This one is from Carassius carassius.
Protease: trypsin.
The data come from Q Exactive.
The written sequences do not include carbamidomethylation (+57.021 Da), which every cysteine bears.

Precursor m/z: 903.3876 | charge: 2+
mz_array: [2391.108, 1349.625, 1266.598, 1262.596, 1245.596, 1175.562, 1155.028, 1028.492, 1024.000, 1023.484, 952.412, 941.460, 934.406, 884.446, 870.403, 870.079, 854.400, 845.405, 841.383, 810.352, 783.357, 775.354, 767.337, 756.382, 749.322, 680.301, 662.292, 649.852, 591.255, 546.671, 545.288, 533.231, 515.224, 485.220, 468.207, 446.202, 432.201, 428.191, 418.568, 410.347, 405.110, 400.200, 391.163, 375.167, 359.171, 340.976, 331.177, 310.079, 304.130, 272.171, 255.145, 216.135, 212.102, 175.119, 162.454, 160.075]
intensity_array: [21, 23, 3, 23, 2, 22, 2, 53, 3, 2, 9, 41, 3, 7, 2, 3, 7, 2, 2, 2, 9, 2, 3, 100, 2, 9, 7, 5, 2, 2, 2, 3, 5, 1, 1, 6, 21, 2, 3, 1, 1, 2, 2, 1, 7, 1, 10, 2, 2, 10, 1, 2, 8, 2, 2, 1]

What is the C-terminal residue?
R (arginine).

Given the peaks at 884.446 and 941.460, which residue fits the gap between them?
The distance between the peaks is 57.014, which fits the residue mass of glycine (G), 57.021.

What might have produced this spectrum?
AAS(+79.97)FSSFSGQPNICPR - 99%

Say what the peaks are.
175.119 = y1+; 212.102 = b3-H3PO4+; 255.145 = y2-NH3+; 272.171 = y2+; 310.079 = b3+; 359.171 = b4-H3PO4+; 432.201 = y3+; 446.202 = b5-H3PO4+; 485.220 = internal PNIC; 533.231 = b6-H3PO4+; 545.288 = y4+; 680.301 = b7-H3PO4+; 756.382 = y6+; 767.337 = b8-H3PO4+; 783.357 = y14-H3PO4++; 854.400 = p-H3PO4++; 884.446 = y7+; 941.460 = y8+; 952.412 = b10-H3PO4+; 1028.492 = y9+; 1175.562 = y10+; 1262.596 = y11+; 1349.625 = y12+

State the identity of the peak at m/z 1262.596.
m/z 1262.596 is due to y11+, that is, the last 11 residues (SFSGQPNICPR), charge 1+.

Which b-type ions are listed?
b3.

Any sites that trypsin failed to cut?
Zero.